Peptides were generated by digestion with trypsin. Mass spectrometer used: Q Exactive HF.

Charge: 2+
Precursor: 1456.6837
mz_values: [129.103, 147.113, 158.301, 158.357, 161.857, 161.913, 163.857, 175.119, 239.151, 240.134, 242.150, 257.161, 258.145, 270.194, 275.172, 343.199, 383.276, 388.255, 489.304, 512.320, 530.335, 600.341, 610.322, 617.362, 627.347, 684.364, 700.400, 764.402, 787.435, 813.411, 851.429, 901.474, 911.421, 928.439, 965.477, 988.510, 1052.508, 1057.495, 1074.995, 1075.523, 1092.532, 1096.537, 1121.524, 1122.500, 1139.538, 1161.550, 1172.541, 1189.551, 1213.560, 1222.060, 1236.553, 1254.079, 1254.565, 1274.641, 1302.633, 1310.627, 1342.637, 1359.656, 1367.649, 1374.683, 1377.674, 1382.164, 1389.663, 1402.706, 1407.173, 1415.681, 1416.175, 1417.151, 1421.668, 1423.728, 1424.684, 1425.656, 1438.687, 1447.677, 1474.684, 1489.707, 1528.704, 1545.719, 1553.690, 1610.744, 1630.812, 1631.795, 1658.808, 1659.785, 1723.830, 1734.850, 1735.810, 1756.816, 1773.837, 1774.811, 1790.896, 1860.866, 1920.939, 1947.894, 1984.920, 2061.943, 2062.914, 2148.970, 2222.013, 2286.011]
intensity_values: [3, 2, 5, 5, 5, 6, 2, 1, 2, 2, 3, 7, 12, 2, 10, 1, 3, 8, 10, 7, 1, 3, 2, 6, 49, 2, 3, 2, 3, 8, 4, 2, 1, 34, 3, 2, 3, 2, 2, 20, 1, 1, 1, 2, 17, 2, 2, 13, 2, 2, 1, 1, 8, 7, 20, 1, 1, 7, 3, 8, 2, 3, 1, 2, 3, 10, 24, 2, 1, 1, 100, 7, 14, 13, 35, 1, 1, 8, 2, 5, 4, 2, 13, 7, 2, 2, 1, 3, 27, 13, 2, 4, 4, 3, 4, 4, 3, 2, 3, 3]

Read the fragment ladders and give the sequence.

The neutral mass calculated from the precursor m/z 1456.6837 and charge 2+ is 2911.353 Da.

y ions in order from the C-terminus, measured from water plus a proton (19.018):
y1 147.113: +128.095 = K
y2 275.172: +128.059 = Q
y3 388.255: +113.083 = L/I
y4 489.304: +101.049 = T
y5 617.362: +128.058 = Q
y6 764.402: +147.040 = M(+15.99)
y7 851.429: +87.027 = S
y8 965.477: +114.048 = N
y9 1052.508: +87.031 = S
y10 1139.538: +87.030 = S
y11 1254.565: +115.027 = D
y12 1367.649: +113.084 = L/I
y13 1438.687: +71.038 = A
y15 1610.744: +172.057 = possibly D + G (order not shown)
y16 1723.830: +113.086 = L/I
The last y ion falls 1188.53 short of MH+, which corresponds to an unresolved gap

The b ions, taken from the N-terminus, build up from a proton (1.007):
b2 270.194: +269.187 = possibly L/I + R (order not shown)
b3 383.276: +113.082 = L/I
b4 512.320: +129.044 = E
b5 627.347: +115.027 = D
b6 684.364: +57.017 = G
b7 813.411: +129.047 = E
b8 928.439: +115.028 = D
b10 1189.551: +261.112 = possibly F + N (order not shown)
b11 1302.633: +113.082 = L/I
b12 1359.656: +57.023 = G
b13 1474.684: +115.028 = D
b14 1545.719: +71.035 = A
b15 1658.808: +113.089 = L/I
b16 1773.837: +115.029 = D
b17 1860.866: +87.029 = S
b18 1947.894: +87.028 = S
b19 2061.943: +114.049 = N
b20 2148.970: +87.027 = S

Partial sequence: <gap 269.187>LEDGED<gap 261.112>LGDALDSSNSM(ox)QTLQK. Any L could be I.

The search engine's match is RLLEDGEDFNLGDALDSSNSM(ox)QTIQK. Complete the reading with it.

RL accounts for the 269.187 gap (calc. 269.185).
FN accounts for the 261.112 gap (calc. 261.111).
Its calculated mass is 2911.351 Da, and the precursor gives 2911.353.

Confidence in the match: high, 99%
Ion assignments: {"y1-H2O": 129.103, "y1": 147.113, "int. IQ": 242.150, "y2-H2O": 257.161, "y2-NH3": 258.145, "b2": 270.194, "y2": 275.172, "int. QTI": 343.199, "b3": 383.276, "y3": 388.255, "y4": 489.304, "b4": 512.320, "y5-NH3": 600.341, "b5-NH3": 610.322, "y5": 617.362, "b5": 627.347, "b6": 684.364, "y6-CH4SO": 700.400, "y6": 764.402, "y7-CH4SO": 787.435, "b7": 813.411, "y7": 851.429, "y8-CH4SO": 901.474, "b8": 928.439, "y8": 965.477, "y9-CH4SO": 988.510, "y9": 1052.508, "b9-H2O": 1057.495, "b20^2": 1074.995, "y10-H2O": 1121.524, "y10": 1139.538, "a10": 1161.550, "b10": 1189.551, "y11-H2O": 1236.553, "y11": 1254.565, "a11": 1274.641, "b11": 1302.633, "b12-NH3": 1342.637, "b12": 1359.656, "y12": 1367.649, "y13-CH4SO": 1374.683, "y13-NH3": 1421.668, "precursor-CH4SO^2": 1424.684, "y13": 1438.687, "precursor-H2O^2": 1447.677, "b13": 1474.684, "y14-CH4SO": 1489.707, "b14-NH3": 1528.704, "b14": 1545.719, "y15": 1610.744, "a15": 1630.812, "b15": 1658.808, "y16": 1723.830, "b16-NH3": 1756.816, "b16": 1773.837, "b17": 1860.866, "y18-CH4SO": 1920.939, "b18": 1947.894, "y18": 1984.920, "b19": 2061.943, "b20": 2148.970, "y21-CH4SO": 2222.013, "y21": 2286.011}